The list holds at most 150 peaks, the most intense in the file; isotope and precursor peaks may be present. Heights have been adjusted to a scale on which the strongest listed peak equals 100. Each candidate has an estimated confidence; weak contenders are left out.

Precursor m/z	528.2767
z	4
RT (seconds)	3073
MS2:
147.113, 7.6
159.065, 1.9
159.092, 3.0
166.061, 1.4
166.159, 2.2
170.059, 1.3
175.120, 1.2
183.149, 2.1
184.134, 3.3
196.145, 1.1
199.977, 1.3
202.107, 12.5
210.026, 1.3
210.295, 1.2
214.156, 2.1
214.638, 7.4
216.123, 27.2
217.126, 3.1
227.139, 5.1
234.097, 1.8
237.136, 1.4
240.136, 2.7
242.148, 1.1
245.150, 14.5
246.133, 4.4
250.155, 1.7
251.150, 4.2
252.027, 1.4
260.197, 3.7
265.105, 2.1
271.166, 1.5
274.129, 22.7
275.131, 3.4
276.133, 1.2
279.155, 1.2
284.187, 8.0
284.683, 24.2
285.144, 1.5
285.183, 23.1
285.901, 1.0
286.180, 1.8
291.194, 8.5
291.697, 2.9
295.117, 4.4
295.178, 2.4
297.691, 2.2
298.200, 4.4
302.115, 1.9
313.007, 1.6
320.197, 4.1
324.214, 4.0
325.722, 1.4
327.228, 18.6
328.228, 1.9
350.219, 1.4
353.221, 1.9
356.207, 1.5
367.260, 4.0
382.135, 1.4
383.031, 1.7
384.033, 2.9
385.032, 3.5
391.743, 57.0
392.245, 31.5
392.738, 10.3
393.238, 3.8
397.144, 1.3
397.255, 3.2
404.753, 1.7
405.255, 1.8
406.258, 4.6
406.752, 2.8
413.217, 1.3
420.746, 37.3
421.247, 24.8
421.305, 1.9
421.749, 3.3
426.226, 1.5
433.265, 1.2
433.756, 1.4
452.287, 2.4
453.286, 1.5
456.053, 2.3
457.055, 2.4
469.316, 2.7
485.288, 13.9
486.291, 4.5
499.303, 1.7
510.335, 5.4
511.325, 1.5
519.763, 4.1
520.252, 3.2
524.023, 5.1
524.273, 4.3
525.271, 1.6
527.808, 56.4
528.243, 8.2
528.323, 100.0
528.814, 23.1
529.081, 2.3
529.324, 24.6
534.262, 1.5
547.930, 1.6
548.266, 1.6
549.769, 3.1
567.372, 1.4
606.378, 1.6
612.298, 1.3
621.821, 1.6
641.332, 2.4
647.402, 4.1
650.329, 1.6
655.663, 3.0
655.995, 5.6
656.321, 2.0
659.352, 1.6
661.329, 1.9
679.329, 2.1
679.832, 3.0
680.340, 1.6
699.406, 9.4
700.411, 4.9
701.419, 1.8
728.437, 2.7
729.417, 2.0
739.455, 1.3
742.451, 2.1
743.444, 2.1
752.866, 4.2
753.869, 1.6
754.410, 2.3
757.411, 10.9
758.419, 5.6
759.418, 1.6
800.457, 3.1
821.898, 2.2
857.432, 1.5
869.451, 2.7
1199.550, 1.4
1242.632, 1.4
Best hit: KQIVHFDDDIDHHLHLK, 0.90
Modified residues: none
Monoisotopic mass: 2109.0756 Da
Precursor error: +1.0 ppm
Explained intensity: 10%
Protein: Exodeoxyribonuclease 1 (EXO1, P39875)
Position in protein: 328-344
Measured neutral mass: 2109.078 Da
Order taken from the database: Q2-V4, I10-D11
Assigned peaks:
y1	147.113
b2-NH3	240.136
y2	260.197
b5-NH3 2+	295.178
b3-NH3	353.221
y6 2+	392.738
y6 2+ isotope	393.238
y3	397.255
b7-NH3 2+	426.226
b4-NH3	452.287
b4-NH3 isotope	453.286
b4	469.316
y4	510.335
precursor-NH3 4+	524.023
precursor-NH3 4+ isotope	524.273
b13 3+	534.262
y13 3+	547.930
y13 3+ isotope	548.266
b9 2+	549.769
b5	606.378
y10 2+	621.821
y5	647.402
y16 3+	661.329
y11 2+	679.329
y11 2+ isotope	679.832
y11 2+ 2nd isotope	680.340
y12 2+	752.866
b14 2+	857.432
y10	1242.632

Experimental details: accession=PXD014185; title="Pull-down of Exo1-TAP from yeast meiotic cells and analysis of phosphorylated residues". The sample under study is from Saccharomyces cerevisiae. Conditions of this sample: strain: VBD2070; material: meiotic cells; genotype: ndt80 deletion, Exo1-TAP, inducible CDC5; treatment: CDC5 induction; time: 8 h 15 min in meiosis (1 h 15 min after CDC5 induction); medium: sporulation medium; extract: Exo1-TAP pull-down, excised gel band. Proteins were subjected to digestion with trypsin. The peptide ions were fragmented by HCD; the mass spectrometer was Q Exactive HF-X.